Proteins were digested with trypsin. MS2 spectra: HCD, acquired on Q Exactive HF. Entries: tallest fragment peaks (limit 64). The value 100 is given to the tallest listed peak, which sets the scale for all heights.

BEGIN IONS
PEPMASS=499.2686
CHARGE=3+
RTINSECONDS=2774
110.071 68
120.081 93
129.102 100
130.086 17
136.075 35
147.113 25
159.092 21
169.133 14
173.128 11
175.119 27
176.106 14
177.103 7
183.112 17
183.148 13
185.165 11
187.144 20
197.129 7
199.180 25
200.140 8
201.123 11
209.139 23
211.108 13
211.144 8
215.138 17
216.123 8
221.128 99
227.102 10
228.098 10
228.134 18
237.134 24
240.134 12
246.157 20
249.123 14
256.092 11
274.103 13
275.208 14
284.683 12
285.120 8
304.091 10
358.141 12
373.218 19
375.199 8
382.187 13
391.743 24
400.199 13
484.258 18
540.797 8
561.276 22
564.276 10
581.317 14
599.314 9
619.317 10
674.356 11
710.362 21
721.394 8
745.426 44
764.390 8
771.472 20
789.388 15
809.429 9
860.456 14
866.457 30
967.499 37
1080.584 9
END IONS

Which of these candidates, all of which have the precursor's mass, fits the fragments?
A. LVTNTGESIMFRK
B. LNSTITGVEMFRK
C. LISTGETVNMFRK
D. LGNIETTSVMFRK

Answer: B (LNSTITGVEMFRK).

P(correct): 99%
Assigned peaks: 120.081 is F immonium | 129.102 is y1-H2O | 130.086 is y1-NH3 | 147.113 is y1 | 200.140 is a2 | 211.108 is b2-NH3 | 228.134 is b2 | 484.258 is y8^2 | 540.797 is y9^2 | 581.317 is y4 | 710.362 is y5 | 809.429 is y6 | 866.457 is y7 | 967.499 is y8 | 1080.584 is y9
Likely co-fragmented peptide: HVYVQKPLTHDIWEAR (4+), giving 175.119 is y1 | 237.134 is b2 | 246.157 is y2 | 375.199 is y3 | 400.199 is b3 | 561.276 is y4 | 674.356 is y5 | 789.388 is y6